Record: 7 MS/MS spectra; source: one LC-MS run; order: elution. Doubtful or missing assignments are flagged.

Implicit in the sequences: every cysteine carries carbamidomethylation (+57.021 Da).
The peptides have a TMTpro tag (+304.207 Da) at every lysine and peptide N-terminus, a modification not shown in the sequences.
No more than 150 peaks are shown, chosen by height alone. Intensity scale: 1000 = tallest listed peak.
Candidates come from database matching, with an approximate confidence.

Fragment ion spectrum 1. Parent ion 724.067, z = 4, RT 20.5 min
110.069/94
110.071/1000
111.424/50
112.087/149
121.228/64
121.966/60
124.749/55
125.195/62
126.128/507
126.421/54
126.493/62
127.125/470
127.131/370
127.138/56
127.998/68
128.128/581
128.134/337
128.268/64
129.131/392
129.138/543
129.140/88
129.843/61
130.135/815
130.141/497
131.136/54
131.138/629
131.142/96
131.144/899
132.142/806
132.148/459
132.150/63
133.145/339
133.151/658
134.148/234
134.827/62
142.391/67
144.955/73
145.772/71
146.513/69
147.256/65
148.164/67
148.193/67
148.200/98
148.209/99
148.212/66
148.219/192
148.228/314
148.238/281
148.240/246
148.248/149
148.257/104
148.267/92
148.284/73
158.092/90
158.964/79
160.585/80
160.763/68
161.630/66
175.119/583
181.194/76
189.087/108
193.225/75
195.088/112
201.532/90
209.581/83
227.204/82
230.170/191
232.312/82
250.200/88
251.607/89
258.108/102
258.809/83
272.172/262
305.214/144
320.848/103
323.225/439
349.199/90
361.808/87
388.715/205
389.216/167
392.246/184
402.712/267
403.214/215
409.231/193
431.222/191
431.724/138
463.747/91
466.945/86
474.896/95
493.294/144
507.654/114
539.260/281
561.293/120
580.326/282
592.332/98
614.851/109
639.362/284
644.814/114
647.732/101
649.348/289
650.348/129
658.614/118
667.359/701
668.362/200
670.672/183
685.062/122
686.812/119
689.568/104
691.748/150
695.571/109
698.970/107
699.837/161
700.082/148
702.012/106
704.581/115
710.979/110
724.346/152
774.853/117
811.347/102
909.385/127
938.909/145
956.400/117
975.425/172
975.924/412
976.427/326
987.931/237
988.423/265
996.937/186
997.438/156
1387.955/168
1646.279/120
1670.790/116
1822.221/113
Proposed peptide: STSSHGTDEMESSSYRDRS[Phospho]PHR
Match confidence: 60%
Other possibilities: STSSHGTDEMES[Phospho]SSYRDRSPHR, 10%; STSSHGTDEMESS[Phospho]SYRDRSPHR, 10%; STSSHGTDEMESSS[Phospho]YRDRSPHR, 10%
Too few site-determining ions to place the modification firmly.
Protein match: PHD finger protein 6 (PHF6, Q8IWS0)
Precursor neutral mass: 2892.239 Da
Ions assigned (top candidate): 175.119: y1 | 409.231: y3 | 392.246: b1 | 493.294: b2 | 580.326: b3 | 667.359: b4 | 402.712: b5^2 | 431.222: b6^2 | 539.260: b8^2 | 158.092: y1-NH3 | 649.348: b4-H2O | 639.362: a4 | 110.071: H immonium | 112.087: R-NH3 immonium | 305.214: intact tag | 126.128: reporter | 127.125: reporter | 127.131: reporter | 127.138: reporter | 128.128: reporter | 128.134: reporter | 129.131: reporter | 129.138: reporter | 129.140: reporter | 130.135: reporter | 130.141: reporter | 131.136: reporter | 131.138: reporter | 131.142: reporter | 131.144: reporter | 132.142: reporter | 132.148: reporter | 132.150: reporter | 133.145: reporter | 133.151: reporter | 134.148: reporter | 403.214: b5^2+i | 431.724: b6^2+i | 650.348: b4-H2O+i | 668.362: b4+i

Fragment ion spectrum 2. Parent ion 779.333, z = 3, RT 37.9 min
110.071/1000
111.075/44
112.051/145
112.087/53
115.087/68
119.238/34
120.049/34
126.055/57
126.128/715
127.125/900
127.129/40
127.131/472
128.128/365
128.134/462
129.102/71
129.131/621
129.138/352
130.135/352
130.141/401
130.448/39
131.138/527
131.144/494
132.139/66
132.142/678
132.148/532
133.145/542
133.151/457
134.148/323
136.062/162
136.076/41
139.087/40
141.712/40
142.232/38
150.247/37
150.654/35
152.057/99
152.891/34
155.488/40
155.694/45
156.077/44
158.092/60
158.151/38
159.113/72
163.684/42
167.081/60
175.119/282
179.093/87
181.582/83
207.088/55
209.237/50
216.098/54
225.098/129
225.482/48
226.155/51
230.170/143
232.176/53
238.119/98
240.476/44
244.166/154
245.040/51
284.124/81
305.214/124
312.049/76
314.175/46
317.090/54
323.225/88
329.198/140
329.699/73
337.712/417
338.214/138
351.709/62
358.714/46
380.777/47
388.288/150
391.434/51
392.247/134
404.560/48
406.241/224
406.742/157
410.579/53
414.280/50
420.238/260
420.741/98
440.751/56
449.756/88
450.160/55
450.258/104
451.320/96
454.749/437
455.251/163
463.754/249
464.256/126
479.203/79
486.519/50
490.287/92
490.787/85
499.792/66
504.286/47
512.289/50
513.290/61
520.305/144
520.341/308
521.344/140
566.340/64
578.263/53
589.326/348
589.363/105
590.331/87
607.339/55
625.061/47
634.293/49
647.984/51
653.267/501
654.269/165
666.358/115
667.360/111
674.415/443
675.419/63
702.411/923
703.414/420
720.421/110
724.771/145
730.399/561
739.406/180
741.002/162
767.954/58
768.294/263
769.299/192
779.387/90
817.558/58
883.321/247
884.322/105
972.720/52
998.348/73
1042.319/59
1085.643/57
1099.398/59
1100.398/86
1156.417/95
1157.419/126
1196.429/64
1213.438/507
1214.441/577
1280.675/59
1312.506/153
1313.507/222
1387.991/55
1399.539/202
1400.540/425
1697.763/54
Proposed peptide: SQS[Phospho]LHSVGGTDDDSSCGSR
Match confidence: 98%
Protein match: Neuronal tyrosine-phosphorylated phosphoinositide-3-kinase adapter 2 (NYAP2, Q9P242)
Precursor neutral mass: 2334.977 Da
Residues whose order the peaks leave open: S3-H5, C16-S18
Ions assigned: 175.119: y1 | 479.203: y4 | 653.267: y6 | 768.294: y7 | 883.321: y8 | 998.348: y9 | 1099.398: y10 | 1156.417: y11 | 1213.438: y12 | 1312.506: y13 | 1399.539: y14 | 392.247: b1 | 520.305: b2 | 158.092: y1-NH3 | 589.326: b3-H3PO4 | 702.411: b4-H3PO4 | 420.238: b5-H3PO4^2 | 463.754: b6-H3PO4^2 | 513.290: b7-H3PO4^2 | 216.098: internal GGT | 110.071: H immonium | 112.087: R-NH3 immonium | 305.214: intact tag | 126.128: reporter | 127.125: reporter | 127.129: reporter | 127.131: reporter | 128.128: reporter | 128.134: reporter | 129.131: reporter | 129.138: reporter | 130.135: reporter | 130.141: reporter | 131.138: reporter | 131.144: reporter | 132.139: reporter | 132.142: reporter | 132.148: reporter | 133.145: reporter | 133.151: reporter | 134.148: reporter | 111.075: H immonium+i | 420.741: b5-H3PO4^2+i | 464.256: b6-H3PO4^2+i | 590.331: b3-H3PO4+i | 654.269: y6+i | 703.414: b4-H3PO4+i | 769.299: y7+i | 884.322: y8+i | 1157.419: y11+i | 1214.441: y12+i | 1313.507: y13+i

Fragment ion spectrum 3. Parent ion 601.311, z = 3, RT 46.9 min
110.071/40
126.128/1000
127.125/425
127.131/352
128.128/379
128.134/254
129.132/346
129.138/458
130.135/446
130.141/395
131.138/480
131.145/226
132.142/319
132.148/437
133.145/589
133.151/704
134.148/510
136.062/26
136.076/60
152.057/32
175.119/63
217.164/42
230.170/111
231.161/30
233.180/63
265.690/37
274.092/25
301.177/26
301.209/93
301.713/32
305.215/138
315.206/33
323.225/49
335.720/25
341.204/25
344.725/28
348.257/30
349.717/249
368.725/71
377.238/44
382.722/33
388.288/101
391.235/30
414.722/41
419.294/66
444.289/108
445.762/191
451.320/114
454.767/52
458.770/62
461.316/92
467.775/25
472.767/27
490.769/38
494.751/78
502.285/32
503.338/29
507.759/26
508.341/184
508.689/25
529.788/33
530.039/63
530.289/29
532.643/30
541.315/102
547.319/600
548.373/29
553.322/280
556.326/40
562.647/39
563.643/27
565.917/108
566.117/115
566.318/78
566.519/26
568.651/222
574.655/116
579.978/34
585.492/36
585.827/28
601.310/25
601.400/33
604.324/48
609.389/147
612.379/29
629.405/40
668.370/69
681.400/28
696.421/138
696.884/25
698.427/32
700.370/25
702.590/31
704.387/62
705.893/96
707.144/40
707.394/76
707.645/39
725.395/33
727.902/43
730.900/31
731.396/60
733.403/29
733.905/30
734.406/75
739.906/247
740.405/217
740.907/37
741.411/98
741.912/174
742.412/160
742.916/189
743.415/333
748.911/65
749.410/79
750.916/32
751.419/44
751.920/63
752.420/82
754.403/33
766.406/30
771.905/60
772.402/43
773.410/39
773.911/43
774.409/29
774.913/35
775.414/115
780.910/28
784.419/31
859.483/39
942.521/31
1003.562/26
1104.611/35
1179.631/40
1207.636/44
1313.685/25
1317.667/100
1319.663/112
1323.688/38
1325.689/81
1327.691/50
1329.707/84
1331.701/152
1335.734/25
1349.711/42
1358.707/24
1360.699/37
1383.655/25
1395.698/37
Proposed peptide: RPAS[Phospho]M[Oxidation]YSTGK
Match confidence: 99%
Protein match: Tripartite motif-containing protein 2 (TRIM2, Q9C040)
Precursor neutral mass: 1800.911 Da
Residues whose order the peaks leave open: P2-A3, S4-M5
Ions assigned: 451.320: y1 | 508.341: y2 | 609.389: y3 | 696.421: y4 | 859.483: y5 | 461.316: b1 | 231.161: b1^2 | 629.405: b3 | 315.206: b3^2 | 942.521: y6-CH4SO | 612.379: b3-NH3 | 698.427: b4-H3PO4 | 349.717: b4-H3PO4^2 | 568.651: prec-H3PO4^3 | 579.978: prec-CH4SO^3 | 601.310: prec^3 | 136.076: Y immonium | 305.215: intact tag | 126.128: reporter | 127.125: reporter | 127.131: reporter | 128.128: reporter | 128.134: reporter | 129.132: reporter | 129.138: reporter | 130.135: reporter | 130.141: reporter | 131.138: reporter | 131.145: reporter | 132.142: reporter | 132.148: reporter | 133.145: reporter | 133.151: reporter | 134.148: reporter

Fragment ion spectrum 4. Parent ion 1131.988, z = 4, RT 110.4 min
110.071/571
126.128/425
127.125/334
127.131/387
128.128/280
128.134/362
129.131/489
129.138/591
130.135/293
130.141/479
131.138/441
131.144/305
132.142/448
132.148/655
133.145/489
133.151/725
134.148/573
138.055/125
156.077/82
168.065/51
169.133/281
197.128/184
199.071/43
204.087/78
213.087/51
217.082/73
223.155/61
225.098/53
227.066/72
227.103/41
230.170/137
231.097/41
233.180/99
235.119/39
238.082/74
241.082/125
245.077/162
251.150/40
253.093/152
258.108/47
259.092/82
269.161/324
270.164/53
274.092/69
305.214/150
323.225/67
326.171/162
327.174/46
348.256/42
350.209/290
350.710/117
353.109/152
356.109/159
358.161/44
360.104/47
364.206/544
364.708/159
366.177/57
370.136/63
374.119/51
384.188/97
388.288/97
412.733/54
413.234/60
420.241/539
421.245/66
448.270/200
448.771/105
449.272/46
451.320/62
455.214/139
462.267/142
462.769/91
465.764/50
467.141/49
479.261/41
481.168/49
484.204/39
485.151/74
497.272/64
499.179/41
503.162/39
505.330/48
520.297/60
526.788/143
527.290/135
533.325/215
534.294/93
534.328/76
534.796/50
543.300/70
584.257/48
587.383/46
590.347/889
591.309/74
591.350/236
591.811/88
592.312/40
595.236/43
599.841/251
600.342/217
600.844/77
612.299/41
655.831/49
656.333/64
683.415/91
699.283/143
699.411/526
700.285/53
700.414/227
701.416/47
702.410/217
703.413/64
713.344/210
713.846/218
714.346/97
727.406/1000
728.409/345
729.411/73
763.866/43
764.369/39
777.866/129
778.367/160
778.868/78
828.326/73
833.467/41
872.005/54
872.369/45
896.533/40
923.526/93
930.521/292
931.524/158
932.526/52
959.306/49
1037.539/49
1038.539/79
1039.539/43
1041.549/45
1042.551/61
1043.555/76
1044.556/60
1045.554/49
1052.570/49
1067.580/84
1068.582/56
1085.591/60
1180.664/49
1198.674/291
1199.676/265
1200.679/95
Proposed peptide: DLGHPVEEEDELES[Phospho]GDQEDEDDESEDPGKDLDHI
Match confidence: 55%
Other possibilities: DLGHPVEEEDELESGDQEDEDDES[Phospho]EDPGKDLDHI, 30%
Too few site-determining ions to place the modification firmly.
Protein match: General vesicular transport factor p115 (USO1, O60763)
Precursor neutral mass: 4523.923 Da
Ions assigned (top candidate): 269.161: y2 | 384.188: y3 | 497.272: y4 | 612.299: y5 | 1198.674: y8 | 599.841: y8^2 | 420.241: b1 | 533.325: b2 | 590.347: b3 | 727.406: b4 | 364.206: b4^2 | 412.733: b5^2 | 923.526: b6 | 462.267: b6^2 | 1052.570: b7 | 526.788: b7^2 | 591.309: b8^2 | 655.831: b9^2 | 713.344: b10^2 | 777.866: b11^2 | 251.150: y2-H2O | 366.177: y3-H2O | 479.261: y4-H2O | 1180.664: y8-H2O | 505.330: a2 | 699.411: a4 | 169.133: internal PV-CO | 197.128: internal PV | 199.071: internal ES-H2O | 213.087: internal DP | 217.082: internal ES | 225.098: internal DH-CO | 227.066: internal ED-H2O | 231.097: internal EE-CO | 235.119: internal HP | 241.082: internal EE-H2O | 245.077: internal ED | 253.093: internal DH | 258.108: internal QE | 259.092: internal EE | 326.171: internal PVE | 356.109: internal EED-H2O | 358.161: internal VEE | 360.104: internal DED | 374.119: internal EED | 455.214: internal PVEE | 503.162: internal EEED | 584.257: internal PVEEE | 587.383: internal PGK | 699.283: internal PVEEED | 702.410: internal DPGK | 930.521: internal PGKDLD | 110.071: H immonium | 305.214: intact tag | 126.128: reporter | 127.125: reporter | 127.131: reporter | 128.128: reporter | 128.134: reporter | 129.131: reporter | 129.138: reporter | 130.135: reporter | 130.141: reporter | 131.138: reporter | 131.144: reporter | 132.142: reporter | 132.148: reporter | 133.145: reporter | 133.151: reporter | 134.148: reporter | 270.164: y2+i | 327.174: internal PVE+i | 364.708: b4^2+i | 421.245: b1+i | 462.769: b6^2+i | 527.290: b7^2+i | 534.328: b2+i | 591.350: b3+i | 591.811: b8^2+i | 592.312: b8^2+2i | 600.342: y8^2+i | 600.844: y8^2+2i | 656.333: b9^2+i | 700.285: internal PVEEED+i | 700.414: a4+i | 701.416: a4+2i | 703.413: internal DPGK+i | 713.846: b10^2+i | 714.346: b10^2+2i | 728.409: b4+i | 729.411: b4+2i | 778.367: b11^2+i | 778.868: b11^2+2i | 931.524: internal PGKDLD+i | 932.526: internal PGKDLD+2i | 1199.676: y8+i | 1200.679: y8+2i

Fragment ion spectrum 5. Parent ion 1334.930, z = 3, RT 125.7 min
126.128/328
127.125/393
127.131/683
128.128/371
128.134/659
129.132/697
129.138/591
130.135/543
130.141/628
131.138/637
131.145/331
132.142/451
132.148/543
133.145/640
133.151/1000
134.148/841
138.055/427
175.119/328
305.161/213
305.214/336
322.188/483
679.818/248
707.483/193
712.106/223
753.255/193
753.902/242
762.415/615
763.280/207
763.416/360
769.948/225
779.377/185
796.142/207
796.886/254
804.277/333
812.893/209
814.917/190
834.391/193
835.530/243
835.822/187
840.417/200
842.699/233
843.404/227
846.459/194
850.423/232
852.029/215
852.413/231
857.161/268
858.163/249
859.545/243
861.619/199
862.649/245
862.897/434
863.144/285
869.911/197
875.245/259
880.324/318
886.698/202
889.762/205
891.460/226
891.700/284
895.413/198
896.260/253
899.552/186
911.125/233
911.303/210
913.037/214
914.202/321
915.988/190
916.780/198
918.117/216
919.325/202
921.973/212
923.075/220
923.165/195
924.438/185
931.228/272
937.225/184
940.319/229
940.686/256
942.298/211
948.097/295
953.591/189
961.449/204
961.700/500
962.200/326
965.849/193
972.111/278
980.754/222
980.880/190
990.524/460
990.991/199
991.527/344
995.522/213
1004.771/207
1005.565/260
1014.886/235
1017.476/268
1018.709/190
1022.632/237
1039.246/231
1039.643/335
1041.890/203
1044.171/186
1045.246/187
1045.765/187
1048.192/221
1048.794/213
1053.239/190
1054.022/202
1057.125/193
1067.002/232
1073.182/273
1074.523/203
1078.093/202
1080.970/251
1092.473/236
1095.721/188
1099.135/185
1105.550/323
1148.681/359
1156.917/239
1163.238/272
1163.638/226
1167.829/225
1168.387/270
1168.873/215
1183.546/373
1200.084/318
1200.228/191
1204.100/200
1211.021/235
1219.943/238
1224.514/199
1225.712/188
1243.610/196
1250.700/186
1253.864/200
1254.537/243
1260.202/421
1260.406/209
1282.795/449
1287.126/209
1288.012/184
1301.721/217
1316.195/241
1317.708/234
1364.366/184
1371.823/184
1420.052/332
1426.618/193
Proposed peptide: FEEES[Phospho]KEPVADEEEEDSDDDVEPITEFR
Match confidence: 55%
Other possibilities: FEEESKEPVADEEEEDS[Phospho]DDDVEPITEFR, 35%
Too few site-determining ions to place the modification firmly.
Protein match: Methylosome subunit pICln (CLNS1A, P54105)
Precursor neutral mass: 4001.768 Da
Ions assigned (top candidate): 175.119: y1 | 322.188: y2 | 762.415: y6 | 891.460: y7 | 990.524: y8 | 1105.550: y9 | 305.161: y2-NH3 | 305.214: intact tag | 126.128: reporter | 127.125: reporter | 127.131: reporter | 128.128: reporter | 128.134: reporter | 129.132: reporter | 129.138: reporter | 130.135: reporter | 130.141: reporter | 131.138: reporter | 131.145: reporter | 132.142: reporter | 132.148: reporter | 133.145: reporter | 133.151: reporter | 134.148: reporter | 763.416: y6+i | 991.527: y8+i

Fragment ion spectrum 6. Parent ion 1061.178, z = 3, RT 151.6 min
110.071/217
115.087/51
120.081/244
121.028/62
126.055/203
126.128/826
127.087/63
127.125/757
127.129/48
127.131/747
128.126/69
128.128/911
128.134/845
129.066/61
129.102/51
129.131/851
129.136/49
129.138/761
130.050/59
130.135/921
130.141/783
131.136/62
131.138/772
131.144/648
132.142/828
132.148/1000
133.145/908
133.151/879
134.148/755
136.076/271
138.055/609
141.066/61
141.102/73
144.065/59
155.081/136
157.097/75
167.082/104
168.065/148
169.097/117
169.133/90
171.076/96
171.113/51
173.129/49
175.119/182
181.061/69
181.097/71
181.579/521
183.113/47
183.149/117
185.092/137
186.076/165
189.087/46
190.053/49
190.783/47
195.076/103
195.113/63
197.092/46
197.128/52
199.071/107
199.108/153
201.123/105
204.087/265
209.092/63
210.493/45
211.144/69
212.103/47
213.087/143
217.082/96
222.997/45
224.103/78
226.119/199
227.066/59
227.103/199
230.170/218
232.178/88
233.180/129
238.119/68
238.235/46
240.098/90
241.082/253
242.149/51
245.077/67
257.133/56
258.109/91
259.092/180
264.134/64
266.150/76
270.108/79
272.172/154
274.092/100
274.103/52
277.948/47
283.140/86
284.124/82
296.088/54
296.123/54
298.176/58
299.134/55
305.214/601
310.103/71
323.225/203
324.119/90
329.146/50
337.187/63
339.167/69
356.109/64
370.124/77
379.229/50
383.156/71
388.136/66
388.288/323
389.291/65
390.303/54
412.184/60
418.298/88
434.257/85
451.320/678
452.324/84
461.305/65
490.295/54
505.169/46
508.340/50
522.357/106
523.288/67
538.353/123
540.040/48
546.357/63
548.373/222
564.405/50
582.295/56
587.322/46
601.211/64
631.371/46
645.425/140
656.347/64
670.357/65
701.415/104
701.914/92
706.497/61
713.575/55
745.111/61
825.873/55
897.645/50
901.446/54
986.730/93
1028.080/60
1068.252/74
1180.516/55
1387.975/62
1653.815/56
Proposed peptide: LQVPT[Phospho]PEEM[Oxidation]SNLT[Phospho]PESSPELAK
Match confidence: 25%
Other possibilities: LQVPT[Phospho]PEEM[Oxidation]SNLTPESS[Phospho]PELAK, 10%; LQVPTPEEM[Oxidation]SNLTPES[Phospho]S[Phospho]PELAK, 5%; LQVPT[Phospho]PEEM[Oxidation]S[Phospho]NLTPESSPELAK, 5%
Too few site-determining ions to place the modification firmly.
Precursor neutral mass: 3180.512 Da
Ions assigned (top candidate): 451.320: y1 | 522.357: y2 | 418.298: b1 | 546.357: b2 | 645.425: b3 | 390.303: a1 | 305.214: intact tag | 126.128: reporter | 127.125: reporter | 127.129: reporter | 127.131: reporter | 128.126: reporter | 128.128: reporter | 128.134: reporter | 129.131: reporter | 129.136: reporter | 129.138: reporter | 130.135: reporter | 130.141: reporter | 131.136: reporter | 131.138: reporter | 131.144: reporter | 132.142: reporter | 132.148: reporter | 133.145: reporter | 133.151: reporter | 134.148: reporter | 452.324: y1+i

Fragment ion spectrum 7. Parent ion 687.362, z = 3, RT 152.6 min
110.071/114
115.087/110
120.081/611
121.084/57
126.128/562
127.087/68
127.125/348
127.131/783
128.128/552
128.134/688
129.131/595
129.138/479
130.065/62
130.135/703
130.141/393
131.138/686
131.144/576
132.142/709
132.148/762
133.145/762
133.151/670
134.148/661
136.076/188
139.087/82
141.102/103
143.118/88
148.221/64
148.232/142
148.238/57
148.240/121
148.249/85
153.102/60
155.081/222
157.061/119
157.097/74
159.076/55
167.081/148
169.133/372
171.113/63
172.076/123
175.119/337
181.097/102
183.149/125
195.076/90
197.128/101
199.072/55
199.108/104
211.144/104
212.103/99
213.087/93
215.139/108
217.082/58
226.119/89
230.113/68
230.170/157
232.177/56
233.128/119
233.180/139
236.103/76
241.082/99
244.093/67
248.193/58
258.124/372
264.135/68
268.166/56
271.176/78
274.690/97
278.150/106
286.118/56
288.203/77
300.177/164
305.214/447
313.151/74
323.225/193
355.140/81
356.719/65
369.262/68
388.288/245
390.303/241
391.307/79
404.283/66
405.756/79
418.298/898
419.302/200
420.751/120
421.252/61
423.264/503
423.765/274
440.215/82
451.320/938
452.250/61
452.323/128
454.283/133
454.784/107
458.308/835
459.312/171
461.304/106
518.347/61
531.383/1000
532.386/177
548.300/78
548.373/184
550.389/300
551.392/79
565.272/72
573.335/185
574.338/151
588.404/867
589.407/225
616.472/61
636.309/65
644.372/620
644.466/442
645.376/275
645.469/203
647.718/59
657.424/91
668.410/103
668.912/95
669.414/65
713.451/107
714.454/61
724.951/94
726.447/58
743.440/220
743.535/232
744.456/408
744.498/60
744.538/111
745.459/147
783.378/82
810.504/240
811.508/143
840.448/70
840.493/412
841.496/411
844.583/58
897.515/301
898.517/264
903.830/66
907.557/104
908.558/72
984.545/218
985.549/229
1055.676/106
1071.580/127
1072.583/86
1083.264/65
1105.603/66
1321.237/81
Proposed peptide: LLGS[Phospho]SFSSGPVADGIIR
Match confidence: 60%
Other possibilities: LLGSS[Phospho]FSSGPVADGIIR, 40%
Too few site-determining ions to place the modification firmly.
Protein match: Protein sprouty homolog 2 (SPRY2, O43597)
Precursor neutral mass: 2059.064 Da
Ions assigned (top candidate): 175.119: y1 | 288.203: y2 | 458.308: y4 | 573.335: y5 | 644.372: y6 | 743.440: y7 | 840.493: y8 | 420.751: y8^2 | 897.515: y9 | 984.545: y10 | 1071.580: y11 | 418.298: b1 | 531.383: b2 | 588.404: b3 | 271.176: y2-NH3 | 657.424: b4-H3PO4 | 744.456: b5-H3PO4 | 390.303: a1 | 127.087: internal GP-CO | 143.118: internal LG-CO | 155.081: internal GP | 169.133: internal PV-CO | 171.113: internal LG | 197.128: internal PV | 244.093: internal ADG | 268.166: internal PVA | 440.215: internal PVADG | 120.081: F immonium | 305.214: intact tag | 126.128: reporter | 127.125: reporter | 127.131: reporter | 128.128: reporter | 128.134: reporter | 129.131: reporter | 129.138: reporter | 130.135: reporter | 130.141: reporter | 131.138: reporter | 131.144: reporter | 132.142: reporter | 132.148: reporter | 133.145: reporter | 133.151: reporter | 134.148: reporter | 121.084: F immonium+i | 391.307: a1+i | 419.302: b1+i | 421.252: y8^2+i | 459.312: y4+i | 532.386: b2+i | 589.407: b3+i | 645.376: y6+i | 745.459: b5-H3PO4+i | 841.496: y8+i | 898.517: y9+i | 985.549: y10+i | 1072.583: y11+i

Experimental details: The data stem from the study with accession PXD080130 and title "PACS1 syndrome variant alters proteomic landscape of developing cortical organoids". The biological source of the sample is Homo sapiens. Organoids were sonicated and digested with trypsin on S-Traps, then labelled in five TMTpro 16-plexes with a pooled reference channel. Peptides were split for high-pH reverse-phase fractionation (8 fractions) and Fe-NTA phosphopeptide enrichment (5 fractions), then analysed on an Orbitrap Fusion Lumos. Recorded for this sample: material: cortical organoids. The proteins had been digested by trypsin. Instrument and fragmentation method: Orbitrap Fusion Lumos, HCD.